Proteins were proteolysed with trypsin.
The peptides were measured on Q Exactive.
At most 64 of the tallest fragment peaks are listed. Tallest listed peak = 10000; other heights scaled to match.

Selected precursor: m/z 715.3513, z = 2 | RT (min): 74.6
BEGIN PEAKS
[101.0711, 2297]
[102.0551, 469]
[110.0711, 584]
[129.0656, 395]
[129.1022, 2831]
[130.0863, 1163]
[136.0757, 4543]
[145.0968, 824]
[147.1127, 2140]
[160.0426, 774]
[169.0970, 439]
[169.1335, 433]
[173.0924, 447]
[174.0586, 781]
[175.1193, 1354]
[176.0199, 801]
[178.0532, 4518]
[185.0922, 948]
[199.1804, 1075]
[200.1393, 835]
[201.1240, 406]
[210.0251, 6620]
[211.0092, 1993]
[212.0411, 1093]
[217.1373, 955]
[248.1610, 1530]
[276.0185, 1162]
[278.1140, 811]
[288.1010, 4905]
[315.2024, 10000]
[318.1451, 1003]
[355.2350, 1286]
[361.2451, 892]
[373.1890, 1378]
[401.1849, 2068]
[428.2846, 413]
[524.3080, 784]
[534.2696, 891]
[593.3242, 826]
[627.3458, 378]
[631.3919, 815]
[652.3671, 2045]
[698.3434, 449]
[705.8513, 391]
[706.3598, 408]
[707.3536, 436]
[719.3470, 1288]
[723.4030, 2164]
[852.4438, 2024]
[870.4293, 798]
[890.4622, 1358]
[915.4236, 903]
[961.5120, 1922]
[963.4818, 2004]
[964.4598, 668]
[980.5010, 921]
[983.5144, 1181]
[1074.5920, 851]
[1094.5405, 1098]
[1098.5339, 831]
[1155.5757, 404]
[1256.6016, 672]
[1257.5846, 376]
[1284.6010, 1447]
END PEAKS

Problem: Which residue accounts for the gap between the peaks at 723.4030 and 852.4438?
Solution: Spacing 129.0408 -> glutamate (E), residue mass 129.0426.

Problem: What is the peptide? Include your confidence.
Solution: ATYNQEAGAYITK
Confidence: near certain, 99%

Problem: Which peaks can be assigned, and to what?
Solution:
136.0757: immonium Y
129.1022: y1-18
101.0711: immonium Q
723.4030: y7
147.1127: y1
652.3671: y6
852.4438: y8
963.4818: y9-17
248.1610: y2
130.0863: y1-17
1094.5405: y10
318.1451: b3-18
980.5010: y9
361.2451: y3
145.0968: a2
524.3080: y4
102.0551: immonium E
173.0924: b2

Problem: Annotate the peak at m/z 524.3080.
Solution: m/z 524.3080 is due to y4, that is, the last 4 residues (YITK), charge 1+.

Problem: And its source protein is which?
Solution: RE57116p (Cpr67Fa1, Q7JZ63), residues 36 to 48 (not unique: other genes encoding it, 1).

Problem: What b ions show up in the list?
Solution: b2.